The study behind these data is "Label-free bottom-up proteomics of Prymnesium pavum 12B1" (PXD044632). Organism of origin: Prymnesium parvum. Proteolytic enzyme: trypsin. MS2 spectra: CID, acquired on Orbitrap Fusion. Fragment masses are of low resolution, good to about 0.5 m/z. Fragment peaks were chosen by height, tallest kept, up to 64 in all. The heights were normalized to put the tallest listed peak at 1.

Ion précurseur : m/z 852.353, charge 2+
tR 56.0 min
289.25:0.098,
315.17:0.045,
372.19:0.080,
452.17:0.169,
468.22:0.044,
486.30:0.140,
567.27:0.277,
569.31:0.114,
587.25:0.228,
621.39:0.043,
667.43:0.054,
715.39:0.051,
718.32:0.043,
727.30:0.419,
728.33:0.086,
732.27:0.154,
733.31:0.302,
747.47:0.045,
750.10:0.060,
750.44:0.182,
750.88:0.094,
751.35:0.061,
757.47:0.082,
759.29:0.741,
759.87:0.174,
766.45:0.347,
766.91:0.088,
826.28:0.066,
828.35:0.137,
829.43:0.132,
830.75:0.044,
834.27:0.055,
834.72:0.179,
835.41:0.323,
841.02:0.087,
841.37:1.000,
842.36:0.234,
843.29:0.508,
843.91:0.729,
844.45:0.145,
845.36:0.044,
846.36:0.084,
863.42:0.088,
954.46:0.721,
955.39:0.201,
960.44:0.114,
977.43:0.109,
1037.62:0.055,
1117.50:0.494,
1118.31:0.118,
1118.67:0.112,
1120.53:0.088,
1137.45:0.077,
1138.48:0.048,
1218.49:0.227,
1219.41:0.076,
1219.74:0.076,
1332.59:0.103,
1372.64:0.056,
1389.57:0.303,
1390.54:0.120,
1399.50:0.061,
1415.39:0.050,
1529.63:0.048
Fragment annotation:
289.25 y2
315.17 b3
372.19 b4
452.17 y3
468.22 b5-H2O
486.30 b5
567.27 y4
569.31 b6-H2O
587.25 b6
727.30 y5
728.33 y5 13C
732.27 b7-H2O
733.31 b7-NH3
750.44 b7 or y12-H2O²⁺
759.29 y12²⁺
835.41 a8
841.37 y6
842.36 y6 13C
843.29 prec-H2O²⁺
846.36 b8-NH3
863.42 b8
954.46 y7
955.39 y7 13C
960.44 b9-NH3
977.43 b9
1117.50 y8
1118.31 y8 13C
1120.53 b10-NH3
1137.45 b10
1138.48 b10 13C
1218.49 y9
1219.41 y9 13C
1332.59 y10
1372.64 y11-NH3
1389.57 y11
1390.54 y11 13C
1529.63 b13
Match: DAQGNTYLNC[Carbamidomethyl]DYNR
Confidence: firm, 99%
Chemical formula: C69H102N22O27S; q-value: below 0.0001; Protein: F-actin-capping protein subunit beta (AB1Y20_017676, A0AB34JP52); Taxon: Prymnesium parvum; Neutral mass: 1702.691 Da